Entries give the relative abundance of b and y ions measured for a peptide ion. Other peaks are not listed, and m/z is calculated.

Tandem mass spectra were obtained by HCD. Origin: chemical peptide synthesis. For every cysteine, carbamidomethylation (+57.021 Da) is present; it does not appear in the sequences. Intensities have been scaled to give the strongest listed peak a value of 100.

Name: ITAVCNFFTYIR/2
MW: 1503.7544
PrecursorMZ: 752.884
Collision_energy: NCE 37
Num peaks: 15
175.119 36 y1
215.139 22 b2
286.176 14 b3
288.203 12 y2
385.245 3 b4
451.266 16 y3
552.314 29 y4
560.766 1 y8++
699.382 46 y5
846.451 31 y6
960.494 47 y7
1120.524 100 y8
1219.593 29 y9
1290.630 32 y10
1391.678 10 y11

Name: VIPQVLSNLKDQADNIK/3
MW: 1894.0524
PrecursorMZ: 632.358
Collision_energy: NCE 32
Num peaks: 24
147.113 16 y1
213.160 27 b2
260.197 7 y2
374.240 16 y3
438.271 14 b4
466.246 5 y8++
489.267 6 y4
522.788 4 y9++
560.304 8 y5
579.809 3 y10++
623.325 24 y11++
679.867 33 y12++
688.362 12 y6
729.402 69 y13++
793.431 30 y14++
803.389 40 y7
841.957 100 y15++
898.499 3 y16++
931.484 16 y8
1044.568 5 y9
1158.611 5 y10
1245.643 13 y11
1358.727 9 y12
1457.796 4 y13

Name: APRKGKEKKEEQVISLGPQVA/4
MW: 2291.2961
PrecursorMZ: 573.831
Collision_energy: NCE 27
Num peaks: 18
189.123 23 y2
414.235 2 y4
470.600 1 b12+++
503.623 2 b13+++
541.318 5 b14+++
570.328 9 b15+++
608.023 15 b16+++
627.030 100 b17+++
641.367 1 b11++
659.381 8 b18+++
671.372 1 y7
702.067 68 b19+++
705.397 1 b12++
754.931 4 b13++
811.473 7 b14++
854.989 5 b15++
911.531 10 b16++
940.042 16 b17++